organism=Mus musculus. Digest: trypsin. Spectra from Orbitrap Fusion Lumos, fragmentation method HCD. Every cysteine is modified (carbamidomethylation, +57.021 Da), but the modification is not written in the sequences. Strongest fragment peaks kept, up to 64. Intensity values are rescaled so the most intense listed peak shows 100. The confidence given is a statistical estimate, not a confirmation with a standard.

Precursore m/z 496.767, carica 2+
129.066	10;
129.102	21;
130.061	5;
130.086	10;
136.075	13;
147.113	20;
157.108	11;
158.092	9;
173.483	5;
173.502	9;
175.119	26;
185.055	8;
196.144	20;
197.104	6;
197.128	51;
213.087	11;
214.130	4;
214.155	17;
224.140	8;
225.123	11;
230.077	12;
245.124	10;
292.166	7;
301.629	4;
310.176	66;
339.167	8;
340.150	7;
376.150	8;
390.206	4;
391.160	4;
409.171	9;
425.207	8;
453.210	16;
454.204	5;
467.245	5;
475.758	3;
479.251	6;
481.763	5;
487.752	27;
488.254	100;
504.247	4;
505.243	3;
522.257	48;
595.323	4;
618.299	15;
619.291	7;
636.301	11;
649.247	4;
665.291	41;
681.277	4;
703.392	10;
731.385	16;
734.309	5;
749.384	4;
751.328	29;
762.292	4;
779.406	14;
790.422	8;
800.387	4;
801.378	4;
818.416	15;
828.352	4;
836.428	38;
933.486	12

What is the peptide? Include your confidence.
RGPSYGLSR (prob. 99%)

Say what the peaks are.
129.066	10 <none>;
129.102	21 <none>;
130.061	5 <none>;
130.086	10 <none>;
136.075	13 <Y immonium>;
147.113	20 <none>;
157.108	11 <y1-18>;
158.092	9 <y1-17>;
173.483	5 <none>;
173.502	9 <none>;
175.119	26 <y1>;
185.055	8 <none>;
196.144	20 <none>;
197.104	6 <b2-17>;
197.128	51 <none>;
213.087	11 <none>;
214.130	4 <b2>;
214.155	17 <none>;
224.140	8 <none>;
225.123	11 <none>;
230.077	12 <none>;
245.124	10 <y2-17>;
292.166	7 <none>;
301.629	4 <none>;
310.176	66 <none>;
339.167	8 <none>;
340.150	7 <none>;
376.150	8 <none>;
390.206	4 <y7^2+>;
391.160	4 <none>;
409.171	9 <none>;
425.207	8 <none>;
453.210	16 <none>;
454.204	5 <none>;
467.245	5 <none>;
475.758	3 <none>;
479.251	6 <none>;
481.763	5 <none>;
487.752	27 <none>;
488.254	100 <prec-17^2+>;
504.247	4 <none>;
505.243	3 <none>;
522.257	48 <none>;
595.323	4 <y5>;
618.299	15 <b6>;
619.291	7 <none>;
636.301	11 <none>;
649.247	4 <none>;
665.291	41 <none>;
681.277	4 <none>;
703.392	10 <a7>;
731.385	16 <b7>;
734.309	5 <none>;
749.384	4 <none>;
751.328	29 <none>;
762.292	4 <none>;
779.406	14 <y7>;
790.422	8 <a8>;
800.387	4 <none>;
801.378	4 <none>;
818.416	15 <b8>;
828.352	4 <none>;
836.428	38 <y8>;
933.486	12 <none>

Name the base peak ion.
That peak, m/z 488.254, is prec-17^2+: the whole peptide after loss of ammonia.

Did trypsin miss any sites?
1 (after R1).